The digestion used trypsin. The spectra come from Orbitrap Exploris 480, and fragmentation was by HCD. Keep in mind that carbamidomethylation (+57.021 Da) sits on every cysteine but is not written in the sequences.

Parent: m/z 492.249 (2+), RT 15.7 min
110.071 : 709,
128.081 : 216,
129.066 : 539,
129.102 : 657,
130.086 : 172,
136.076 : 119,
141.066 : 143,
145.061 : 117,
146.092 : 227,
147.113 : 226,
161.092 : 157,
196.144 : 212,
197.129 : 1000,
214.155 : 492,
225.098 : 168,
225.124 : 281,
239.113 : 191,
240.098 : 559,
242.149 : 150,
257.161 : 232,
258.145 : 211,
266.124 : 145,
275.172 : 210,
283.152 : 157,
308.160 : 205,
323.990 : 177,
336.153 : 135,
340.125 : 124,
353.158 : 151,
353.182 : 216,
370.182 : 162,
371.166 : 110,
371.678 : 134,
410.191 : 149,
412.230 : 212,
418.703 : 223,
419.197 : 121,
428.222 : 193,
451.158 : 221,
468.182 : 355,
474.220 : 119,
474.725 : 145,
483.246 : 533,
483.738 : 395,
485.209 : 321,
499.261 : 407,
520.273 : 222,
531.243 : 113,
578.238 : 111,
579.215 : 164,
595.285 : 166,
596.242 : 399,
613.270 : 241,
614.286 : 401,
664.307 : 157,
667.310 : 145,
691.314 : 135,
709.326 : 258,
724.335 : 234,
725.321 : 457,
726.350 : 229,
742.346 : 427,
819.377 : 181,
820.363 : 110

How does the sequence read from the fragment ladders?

The precursor ion at m/z 492.249 carries charge 2+, so its neutral mass is 982.483 Da.

The y series is read from the C-terminus and starts from water plus a proton (19.018):
y1 147.113: +128.095 = K
y2 275.172: +128.059 = Q
y3 412.230: +137.058 = H
y4 499.261: +87.031 = S
y5 614.286: +115.025 = D
y6 742.346: +128.060 = Q
Last y ion to MH+: 241.14 = possibly L/I + Q (order not shown)

b ladder, starting at 1.007 for a proton, read from the N-terminus:
b2 242.149: +241.142 = possibly L/I + Q (order not shown)
b? 709.326: +467.177 = a gap that this step does not resolve
From the final b ion to the whole peptide (MH+ minus water): 256.15 = possibly K + Q (order not shown)

Combined: [gap 241.142]QDSHQK. These steps give only the mass of each gap.

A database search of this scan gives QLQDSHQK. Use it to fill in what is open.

QL weighs 241.143, for the gap of 241.142.
Its calculated mass is 982.483 Da, and the precursor gives 982.483.

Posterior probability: 99%
Fragment ions: 110.071 imm(H) | 129.102 y(1)-18 | 130.086 y(1)-17 | 147.113 y(1) | 214.155 a(2) | 225.098 internal SH | 225.124 b(2)-17 | 242.149 b(2) | 257.161 y(2)-18 | 258.145 y(2)-17 | 266.124 internal HQ | 275.172 y(2) | 340.125 internal DSH | 353.158 internal SHQ | 353.182 b(3)-17 | 371.678 y(6)^2 | 410.191 b(7)-18^2 | 412.230 y(3) | 419.197 b(7)^2 | 428.222 y(7)^2 | 468.182 internal QDSH | 483.246 p-18^2 | 483.738 p-17^2 | 499.261 y(4) | 614.286 y(5) | 691.314 b(6)-18 | 709.326 b(6) | 724.335 y(6)-18 | 725.321 y(6)-17 | 742.346 y(6) | 819.377 b(7)-18 | 820.363 b(7)-17